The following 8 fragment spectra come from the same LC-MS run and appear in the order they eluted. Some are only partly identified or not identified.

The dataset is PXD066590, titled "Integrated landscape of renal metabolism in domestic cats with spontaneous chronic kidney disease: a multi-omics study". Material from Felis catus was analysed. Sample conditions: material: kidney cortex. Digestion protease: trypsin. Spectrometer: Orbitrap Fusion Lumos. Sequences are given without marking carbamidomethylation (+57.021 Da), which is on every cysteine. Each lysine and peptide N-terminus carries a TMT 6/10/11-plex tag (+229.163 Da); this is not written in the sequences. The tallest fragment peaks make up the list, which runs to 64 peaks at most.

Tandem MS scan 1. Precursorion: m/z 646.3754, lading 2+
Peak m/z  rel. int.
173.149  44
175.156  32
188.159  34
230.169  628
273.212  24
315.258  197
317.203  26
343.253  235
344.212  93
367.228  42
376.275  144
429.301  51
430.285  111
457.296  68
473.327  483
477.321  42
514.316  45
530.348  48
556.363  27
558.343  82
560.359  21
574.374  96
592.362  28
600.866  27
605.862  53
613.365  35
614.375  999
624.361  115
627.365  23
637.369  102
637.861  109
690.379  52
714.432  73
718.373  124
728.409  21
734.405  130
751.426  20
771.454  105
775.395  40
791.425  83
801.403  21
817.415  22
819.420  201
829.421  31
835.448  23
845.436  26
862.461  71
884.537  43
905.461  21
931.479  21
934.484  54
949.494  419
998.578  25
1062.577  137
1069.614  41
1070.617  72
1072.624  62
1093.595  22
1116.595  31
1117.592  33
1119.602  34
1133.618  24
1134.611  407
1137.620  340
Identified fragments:
376.275 → y1 +K
473.327 → y2 +P
574.374 → y3 +T
514.316 → b3 +VAN
718.373 → b5 +GM(ox)
819.420 → b6 +T
556.363 → y3-H2O
714.432 → y5-CH4SO
801.403 → b6-H2O
690.379 → a5
791.425 → a6
614.375 → precursor-CH4SO++
637.369 → precursor-H2O++
637.861 → precursor-NH3++
230.169 → whole tag
Ranked matches:
  VANGM(ox)TPK - 0.55
Measured neutral mass: 1290.736 Da

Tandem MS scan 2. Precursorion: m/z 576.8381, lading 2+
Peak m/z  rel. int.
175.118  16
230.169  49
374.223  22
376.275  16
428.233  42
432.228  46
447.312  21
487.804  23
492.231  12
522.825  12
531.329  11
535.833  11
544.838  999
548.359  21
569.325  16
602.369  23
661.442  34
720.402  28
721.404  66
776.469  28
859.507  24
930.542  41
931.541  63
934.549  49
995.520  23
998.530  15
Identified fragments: no ion series assigned
Ranked matches: unassigned
Measured neutral mass: 1151.662 Da

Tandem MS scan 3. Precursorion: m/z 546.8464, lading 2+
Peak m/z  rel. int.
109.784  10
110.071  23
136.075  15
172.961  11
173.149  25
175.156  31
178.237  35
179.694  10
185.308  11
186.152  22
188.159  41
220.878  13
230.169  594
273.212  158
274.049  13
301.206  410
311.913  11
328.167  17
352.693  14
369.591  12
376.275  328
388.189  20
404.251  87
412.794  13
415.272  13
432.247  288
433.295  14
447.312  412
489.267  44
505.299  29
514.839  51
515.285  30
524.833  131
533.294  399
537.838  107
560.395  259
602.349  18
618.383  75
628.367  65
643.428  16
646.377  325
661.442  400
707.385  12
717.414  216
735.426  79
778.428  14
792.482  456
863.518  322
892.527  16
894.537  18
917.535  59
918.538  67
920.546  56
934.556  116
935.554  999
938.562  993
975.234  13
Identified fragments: no ion series assigned
Ranked matches: not identified
Measured neutral mass: 1091.678 Da

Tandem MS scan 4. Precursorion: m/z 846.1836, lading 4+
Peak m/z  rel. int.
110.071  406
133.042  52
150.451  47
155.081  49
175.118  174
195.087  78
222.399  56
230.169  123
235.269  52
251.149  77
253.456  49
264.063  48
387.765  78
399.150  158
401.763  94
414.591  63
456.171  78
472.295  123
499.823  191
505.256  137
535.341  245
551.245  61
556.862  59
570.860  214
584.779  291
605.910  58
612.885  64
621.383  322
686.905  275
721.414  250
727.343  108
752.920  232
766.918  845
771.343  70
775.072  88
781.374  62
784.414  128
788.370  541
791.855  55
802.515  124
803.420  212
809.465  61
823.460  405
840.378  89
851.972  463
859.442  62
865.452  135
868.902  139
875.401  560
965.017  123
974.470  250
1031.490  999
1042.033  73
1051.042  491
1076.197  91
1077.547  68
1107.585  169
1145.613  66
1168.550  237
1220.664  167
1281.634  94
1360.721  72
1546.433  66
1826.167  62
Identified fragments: no ion series assigned
Ranked matches: no reliable match
Measured neutral mass: 3380.705 Da

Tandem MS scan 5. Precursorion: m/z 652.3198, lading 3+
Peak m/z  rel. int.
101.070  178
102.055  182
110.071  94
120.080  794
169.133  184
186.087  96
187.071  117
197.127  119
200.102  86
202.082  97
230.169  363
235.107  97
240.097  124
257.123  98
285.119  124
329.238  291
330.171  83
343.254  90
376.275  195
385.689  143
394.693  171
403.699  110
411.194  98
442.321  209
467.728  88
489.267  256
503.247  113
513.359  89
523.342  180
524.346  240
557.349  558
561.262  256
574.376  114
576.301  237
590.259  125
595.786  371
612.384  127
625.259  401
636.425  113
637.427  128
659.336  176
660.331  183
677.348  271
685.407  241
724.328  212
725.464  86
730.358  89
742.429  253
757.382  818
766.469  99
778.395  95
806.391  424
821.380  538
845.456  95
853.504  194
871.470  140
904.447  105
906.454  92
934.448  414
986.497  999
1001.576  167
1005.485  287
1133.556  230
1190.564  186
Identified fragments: no ion series assigned
Ranked matches: unidentified
Measured neutral mass: 1953.938 Da

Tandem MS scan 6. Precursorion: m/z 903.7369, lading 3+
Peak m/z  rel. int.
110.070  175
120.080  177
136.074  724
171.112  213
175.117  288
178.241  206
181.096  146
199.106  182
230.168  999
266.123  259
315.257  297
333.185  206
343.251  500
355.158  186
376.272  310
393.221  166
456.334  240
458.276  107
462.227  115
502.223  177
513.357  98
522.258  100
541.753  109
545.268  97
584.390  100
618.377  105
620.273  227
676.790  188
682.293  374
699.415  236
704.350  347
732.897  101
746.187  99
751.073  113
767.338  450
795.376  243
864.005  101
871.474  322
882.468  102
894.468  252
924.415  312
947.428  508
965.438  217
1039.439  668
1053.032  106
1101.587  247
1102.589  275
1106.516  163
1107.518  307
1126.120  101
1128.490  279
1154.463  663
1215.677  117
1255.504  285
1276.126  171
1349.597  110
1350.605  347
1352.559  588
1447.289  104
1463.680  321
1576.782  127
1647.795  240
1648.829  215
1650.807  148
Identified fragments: no ion series assigned
Ranked matches: unidentified
Measured neutral mass: 2708.189 Da

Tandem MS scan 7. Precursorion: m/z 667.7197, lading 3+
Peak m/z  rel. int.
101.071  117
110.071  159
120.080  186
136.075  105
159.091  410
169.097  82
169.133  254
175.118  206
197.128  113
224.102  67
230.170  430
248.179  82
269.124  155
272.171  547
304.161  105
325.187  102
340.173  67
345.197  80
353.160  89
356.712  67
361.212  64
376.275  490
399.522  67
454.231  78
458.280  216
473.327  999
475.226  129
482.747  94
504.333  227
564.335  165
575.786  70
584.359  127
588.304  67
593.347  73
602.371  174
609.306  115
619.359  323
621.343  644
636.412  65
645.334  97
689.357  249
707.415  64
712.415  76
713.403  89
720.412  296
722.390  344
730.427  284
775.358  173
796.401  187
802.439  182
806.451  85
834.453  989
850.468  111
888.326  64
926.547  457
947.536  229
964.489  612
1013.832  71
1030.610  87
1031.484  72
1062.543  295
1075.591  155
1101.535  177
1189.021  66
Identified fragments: no ion series assigned
Ranked matches: no confident match
Measured neutral mass: 2000.137 Da

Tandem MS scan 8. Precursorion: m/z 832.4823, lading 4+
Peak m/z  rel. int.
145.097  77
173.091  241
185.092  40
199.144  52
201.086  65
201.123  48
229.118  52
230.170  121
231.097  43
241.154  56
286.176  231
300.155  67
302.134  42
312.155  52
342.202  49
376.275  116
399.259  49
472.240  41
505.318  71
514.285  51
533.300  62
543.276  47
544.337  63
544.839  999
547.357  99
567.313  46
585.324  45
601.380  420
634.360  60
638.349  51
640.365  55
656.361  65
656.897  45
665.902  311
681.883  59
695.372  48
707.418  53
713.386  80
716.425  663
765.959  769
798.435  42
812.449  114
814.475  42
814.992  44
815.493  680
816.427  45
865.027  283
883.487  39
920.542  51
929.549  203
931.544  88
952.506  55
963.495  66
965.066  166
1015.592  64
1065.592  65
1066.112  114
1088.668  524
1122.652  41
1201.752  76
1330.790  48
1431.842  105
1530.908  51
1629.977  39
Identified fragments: no ion series assigned
Ranked matches: unassigned
Measured neutral mass: 3325.900 Da